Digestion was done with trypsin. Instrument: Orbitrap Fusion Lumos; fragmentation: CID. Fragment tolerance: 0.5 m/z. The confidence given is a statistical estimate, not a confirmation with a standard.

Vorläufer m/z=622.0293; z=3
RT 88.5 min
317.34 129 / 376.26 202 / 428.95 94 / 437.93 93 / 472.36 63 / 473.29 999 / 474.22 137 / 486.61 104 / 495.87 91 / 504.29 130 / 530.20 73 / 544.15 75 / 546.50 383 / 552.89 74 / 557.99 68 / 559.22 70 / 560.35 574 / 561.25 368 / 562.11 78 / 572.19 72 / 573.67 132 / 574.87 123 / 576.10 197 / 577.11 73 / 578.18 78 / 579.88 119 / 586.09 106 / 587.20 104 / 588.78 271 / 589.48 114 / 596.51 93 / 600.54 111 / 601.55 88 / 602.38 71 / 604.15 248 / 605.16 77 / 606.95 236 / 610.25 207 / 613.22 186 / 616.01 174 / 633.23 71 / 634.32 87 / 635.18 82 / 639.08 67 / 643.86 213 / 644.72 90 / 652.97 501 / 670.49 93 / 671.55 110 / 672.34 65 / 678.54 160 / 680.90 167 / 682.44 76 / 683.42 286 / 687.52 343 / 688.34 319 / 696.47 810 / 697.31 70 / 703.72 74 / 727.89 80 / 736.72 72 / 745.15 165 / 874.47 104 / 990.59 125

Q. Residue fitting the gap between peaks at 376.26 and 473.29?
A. The spacing of 97.03 matches proline (P), whose residue mass is 97.05.

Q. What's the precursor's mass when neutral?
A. 1863.066 Da. Working: subtract the proton mass 1.00728 from the m/z, then multiply by 3.

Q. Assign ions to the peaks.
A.
* 376.26 = y1
* 473.29 = y2
* 560.35 = y3
* 874.47 = y5
* 437.93 = y5^2
* 990.59 = b7
* 495.87 = b7^2
* 588.78 = b8^2
* 652.97 = b9^2
* 696.47 = b10^2
* 745.15 = b11^2
* 579.88 = b8-H2O^2
* 643.86 = b9-H2O^2
* 687.52 = b10-H2O^2
* 616.01 = precursor-H2O^3
* 474.22 = y2 M+1

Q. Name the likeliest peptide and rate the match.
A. LK(+229.16)DGSLFWQSPK(+229.16) (prob. 99%)

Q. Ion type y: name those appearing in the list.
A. y1, y2, y3 and y5.

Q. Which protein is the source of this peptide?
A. Ubiquitin-like modifier-activating enzyme 6 (UBA6, A0AVT1), residues 728 to 739.

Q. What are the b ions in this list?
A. b7, b8, b9, b10 and b11.